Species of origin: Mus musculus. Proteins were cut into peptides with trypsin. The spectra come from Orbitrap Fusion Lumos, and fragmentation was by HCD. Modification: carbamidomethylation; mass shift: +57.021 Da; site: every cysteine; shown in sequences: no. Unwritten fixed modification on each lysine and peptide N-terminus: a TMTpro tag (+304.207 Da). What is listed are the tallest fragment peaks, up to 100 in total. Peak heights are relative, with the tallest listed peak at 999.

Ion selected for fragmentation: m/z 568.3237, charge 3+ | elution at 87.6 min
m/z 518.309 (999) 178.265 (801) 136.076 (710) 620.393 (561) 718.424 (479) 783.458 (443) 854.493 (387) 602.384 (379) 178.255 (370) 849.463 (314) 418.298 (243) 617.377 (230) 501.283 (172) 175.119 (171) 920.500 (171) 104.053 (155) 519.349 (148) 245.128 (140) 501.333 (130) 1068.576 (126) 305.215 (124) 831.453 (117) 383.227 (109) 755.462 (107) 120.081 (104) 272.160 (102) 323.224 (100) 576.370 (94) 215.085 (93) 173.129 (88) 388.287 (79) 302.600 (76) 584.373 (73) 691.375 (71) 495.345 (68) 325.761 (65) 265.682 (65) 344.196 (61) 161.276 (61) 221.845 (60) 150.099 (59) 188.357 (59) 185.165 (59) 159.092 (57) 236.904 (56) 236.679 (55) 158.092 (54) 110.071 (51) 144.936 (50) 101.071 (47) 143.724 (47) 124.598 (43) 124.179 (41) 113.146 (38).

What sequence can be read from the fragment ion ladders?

In neutral form, the 3+ precursor at m/z 568.3237 has a mass of 1701.949 Da.

y series, reading in from the C-terminus, initial value water plus a proton (19.018):
y1 175.119: +156.101 = R
y? 518.309: +343.190 = an unread stretch
y? 617.377: +99.068 = V
y? 718.424: +101.047 = T
y? 849.463: +131.039 = M
y? 920.500: +71.037 = A
Step from the final y ion to the whole peptide (MH+): 782.46 = an unread stretch

b series, read from the N-terminus, starting from a proton (1.007):
b1 418.298: +417.291 = L/I with the terminal +304.21
b2 519.349: +101.051 = T
b3 620.393: +101.044 = T
b4 783.458: +163.065 = Y
b5 854.493: +71.035 = A

From these steps alone: LTTYAMTV[343.190 Da]R. L is written for L/I.

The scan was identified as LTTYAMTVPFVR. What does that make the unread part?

- PFV: calculated 343.190, observed 343.190
The peptide's calculated mass is 1701.945 Da.

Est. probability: 99%
Peak annotations: 175.119 y(1) | 518.309 y(4) | 617.377 y(5) | 718.424 y(6) | 849.463 y(7) | 920.500 y(8) | 418.298 b(1) | 519.349 b(2) | 620.393 b(3) | 783.458 b(4) | 854.493 b(5) | 158.092 y(1)-NH3 | 501.283 y(4)-NH3 | 831.453 y(7)-H2O | 501.333 b(2)-H2O | 602.384 b(3)-H2O | 1068.576 b(7)-H2O | 755.462 a(4) | 245.128 int PF | 344.196 int VPF | 104.053 immonium M | 120.081 immonium F | 136.076 immonium Y | 305.215 intact tag